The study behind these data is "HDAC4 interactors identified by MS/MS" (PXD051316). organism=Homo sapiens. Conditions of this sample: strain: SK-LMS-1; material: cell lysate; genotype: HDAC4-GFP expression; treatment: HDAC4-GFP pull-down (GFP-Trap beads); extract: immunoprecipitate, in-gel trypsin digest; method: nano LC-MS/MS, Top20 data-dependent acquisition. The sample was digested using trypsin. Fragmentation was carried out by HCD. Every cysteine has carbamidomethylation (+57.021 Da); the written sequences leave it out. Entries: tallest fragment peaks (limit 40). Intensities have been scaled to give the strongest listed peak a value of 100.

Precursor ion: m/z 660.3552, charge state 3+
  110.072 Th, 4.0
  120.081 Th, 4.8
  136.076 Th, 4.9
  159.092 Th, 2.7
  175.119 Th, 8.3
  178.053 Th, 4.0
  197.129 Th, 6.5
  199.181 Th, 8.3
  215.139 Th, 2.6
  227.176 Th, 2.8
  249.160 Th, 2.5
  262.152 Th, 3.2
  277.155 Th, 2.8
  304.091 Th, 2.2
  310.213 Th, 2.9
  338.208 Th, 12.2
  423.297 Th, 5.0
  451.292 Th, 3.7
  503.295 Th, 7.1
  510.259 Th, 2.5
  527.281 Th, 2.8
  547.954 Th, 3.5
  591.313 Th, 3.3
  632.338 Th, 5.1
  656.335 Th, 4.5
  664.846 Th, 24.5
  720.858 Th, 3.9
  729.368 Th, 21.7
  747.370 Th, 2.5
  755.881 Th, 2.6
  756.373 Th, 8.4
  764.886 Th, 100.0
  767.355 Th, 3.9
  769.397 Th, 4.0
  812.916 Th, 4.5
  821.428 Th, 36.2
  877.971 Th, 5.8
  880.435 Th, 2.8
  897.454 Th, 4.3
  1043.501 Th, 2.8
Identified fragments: 175.12 y1 +R, 262.15 y2 +S, 503.30 y4 +QL, 632.34 y5 +E, 769.40 y6 +H, 897.45 y7 +Q, 527.28 y8++ +R, 591.31 y9++ +Q, 664.85 y10++ +F, 729.37 y11++ +E, 764.89 y12++ +A, 821.43 y13++ +I, 547.95 y13+++, 877.97 y14++ +L, 338.21 b3 +[-17.0265]-QIL, 451.29 b4 +I, 880.44 y7-NH3, 656.34 y10-NH3++, 720.86 y11-NH3++, 755.88 y12-H2O++, 756.37 y12-NH3++, 812.92 y13-NH3++, 197.13 a2, 310.21 a3, 423.30 a4, 199.18 internal IL-CO, 227.18 internal IL, 110.07 immonium H, 120.08 immonium F
Matches:
1. [-17.0265]-QILIAEFQRQHEQLSR, 0.99
Mods: cyclisation to pyroglutamate on the N-terminus; Chemical formula: C87H139N27O26; Monoisotopic mass: 1978.0385 Da; Precursor mass error: +2.7 ppm; Bond coverage: 13 of 15; Protein match: Histone deacetylase 4 (HDAC4, P56524); Observed mass: 1978.044 Da; Order taken from the database: Q1-I2, Q13-L14